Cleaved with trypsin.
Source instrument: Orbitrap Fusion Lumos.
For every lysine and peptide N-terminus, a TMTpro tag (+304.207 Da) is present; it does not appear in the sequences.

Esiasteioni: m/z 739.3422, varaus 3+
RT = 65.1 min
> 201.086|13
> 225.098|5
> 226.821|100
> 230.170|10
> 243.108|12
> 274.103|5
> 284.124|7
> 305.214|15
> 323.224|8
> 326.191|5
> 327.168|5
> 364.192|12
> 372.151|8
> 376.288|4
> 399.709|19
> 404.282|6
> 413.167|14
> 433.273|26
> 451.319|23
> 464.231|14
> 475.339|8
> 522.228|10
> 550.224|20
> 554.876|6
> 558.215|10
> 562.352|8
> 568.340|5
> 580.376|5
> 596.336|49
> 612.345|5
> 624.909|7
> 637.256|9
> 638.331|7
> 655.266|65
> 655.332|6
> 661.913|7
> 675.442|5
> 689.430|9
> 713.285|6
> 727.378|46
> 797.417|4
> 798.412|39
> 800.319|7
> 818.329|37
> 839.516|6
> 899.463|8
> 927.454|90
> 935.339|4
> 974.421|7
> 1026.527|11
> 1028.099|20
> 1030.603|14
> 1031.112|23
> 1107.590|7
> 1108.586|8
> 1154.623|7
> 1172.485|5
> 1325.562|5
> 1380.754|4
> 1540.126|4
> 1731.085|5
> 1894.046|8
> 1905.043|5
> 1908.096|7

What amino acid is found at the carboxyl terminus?
S = serine.

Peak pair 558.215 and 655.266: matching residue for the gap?
Spacing 97.051 -> proline (P), residue mass 97.053.

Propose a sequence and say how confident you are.
QYMAEVESGVYPGEEHS (99%)

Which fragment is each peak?
243.108 y2+
372.151 y3+
558.215 y5+
655.266 y6+
818.329 y7+
974.421 y9+
433.273 b1+
596.336 b2+
727.378 b3+
798.412 b4+
927.454 b5+
1026.527 b6+
225.098 y2-H2O+
637.256 y6-H2O+
800.319 y7-H2O+
522.228 y10-H2O++
1172.485 y11-H2O+
568.340 a2+
899.463 a5+
201.086 AE internal
274.103 ESG internal
284.124 PGE internal
413.167 PGEE internal
550.224 PGEEH internal
305.214 whole tag

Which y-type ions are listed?
y2, y3, y5, y6, y7 and y9.